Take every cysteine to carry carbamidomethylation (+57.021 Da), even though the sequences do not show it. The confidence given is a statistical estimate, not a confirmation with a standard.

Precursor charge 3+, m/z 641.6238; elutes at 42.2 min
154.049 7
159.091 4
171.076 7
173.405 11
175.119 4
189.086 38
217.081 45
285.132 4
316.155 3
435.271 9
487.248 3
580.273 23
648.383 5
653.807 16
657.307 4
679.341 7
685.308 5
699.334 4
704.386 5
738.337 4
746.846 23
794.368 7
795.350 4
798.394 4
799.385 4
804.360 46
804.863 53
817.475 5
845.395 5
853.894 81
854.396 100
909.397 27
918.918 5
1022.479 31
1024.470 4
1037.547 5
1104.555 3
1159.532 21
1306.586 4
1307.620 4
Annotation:
m/z 159.091: immonium W
m/z 175.119: y1
m/z 189.086: a2
m/z 217.081: b2
m/z 285.132: int(FH)
m/z 435.271: y3
m/z 580.273: y9^2
m/z 653.807: y10^2
m/z 679.341: y5
m/z 738.337: y11-NH3^2
m/z 746.846: y11^2
m/z 794.368: y6
m/z 795.350: y12-H2O^2
m/z 804.360: y12^2
m/z 804.863: y12^2 13C
m/z 853.894: y13^2
m/z 854.396: y13^2 13C
m/z 909.397: y7
m/z 1022.479: y8
m/z 1159.532: y9
Candidates, best first:
- SEVDWFHIDDEDFLR 99%
Modified residues: none
Monoisotopic mass: 1921.8483 Da
Explained intensity: 85%
Backbone bonds with an ion: 11 of 14
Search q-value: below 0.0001
Source protein: Uncharacterized protein (FEAC_21220, A0A0D8FS95)
Residues: 2-16
Protein's organism: Ferrimicrobium acidiphilum
Neutral mass: 1921.850 Da

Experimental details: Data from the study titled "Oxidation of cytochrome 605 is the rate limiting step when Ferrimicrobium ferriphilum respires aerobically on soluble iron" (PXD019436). Sample source (organism): Ferrimicrobium acidiphilum DSM 19497. Enzyme used for proteolysis: trypsin. Setup: Orbitrap Fusion, HCD.